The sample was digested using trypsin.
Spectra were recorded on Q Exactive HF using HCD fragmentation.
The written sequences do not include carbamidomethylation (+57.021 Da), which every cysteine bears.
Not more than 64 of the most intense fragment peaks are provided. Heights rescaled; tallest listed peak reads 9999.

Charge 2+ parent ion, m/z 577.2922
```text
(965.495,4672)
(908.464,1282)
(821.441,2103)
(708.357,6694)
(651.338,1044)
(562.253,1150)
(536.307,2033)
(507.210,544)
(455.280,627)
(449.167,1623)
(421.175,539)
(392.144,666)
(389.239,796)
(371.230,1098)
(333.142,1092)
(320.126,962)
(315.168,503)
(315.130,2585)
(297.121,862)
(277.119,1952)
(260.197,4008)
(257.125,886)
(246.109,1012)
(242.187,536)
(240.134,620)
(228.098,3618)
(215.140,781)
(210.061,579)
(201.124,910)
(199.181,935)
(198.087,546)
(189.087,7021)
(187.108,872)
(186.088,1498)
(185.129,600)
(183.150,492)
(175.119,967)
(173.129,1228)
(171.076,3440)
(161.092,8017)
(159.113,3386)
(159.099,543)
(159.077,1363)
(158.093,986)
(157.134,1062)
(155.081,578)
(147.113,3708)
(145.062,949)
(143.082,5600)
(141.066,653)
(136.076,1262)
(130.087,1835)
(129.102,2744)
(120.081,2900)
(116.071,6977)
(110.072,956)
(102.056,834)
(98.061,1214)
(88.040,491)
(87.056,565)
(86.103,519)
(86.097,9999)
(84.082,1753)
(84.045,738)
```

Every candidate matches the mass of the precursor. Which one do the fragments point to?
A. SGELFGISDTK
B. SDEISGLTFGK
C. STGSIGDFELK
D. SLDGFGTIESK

Pick C, STGSIGDFELK. Number of matched b and y ions: 2 for A, 1 for B, 11 for C and 2 for D.

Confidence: confident
Matched peaks:
84.045  imm E-H2O
84.082  imm K-NH3
86.097  imm L/I
88.040  imm D
102.056  imm E
120.081  imm F
129.102  y1-H2O+
130.087  y1-NH3+
141.066  int TG-H2O
145.062  int GS
147.113  y1+
159.077  int TG
161.092  a2+
171.076  b2-H2O+
173.129  int SI-CO
189.087  b2+
201.124  int SI
228.098  b3-H2O+
242.187  y2-H2O+
246.109  b3+
260.197  y2+
277.119  int FE
315.130  b4-H2O+
315.168  int GSIG
320.126  int GDF
333.142  b4+
371.230  y3-H2O+
389.239  y3+
392.144  int DFE
449.167  int GDFE
536.307  y4+
651.338  y5+
708.357  y6+
821.441  y7+
965.495  y9+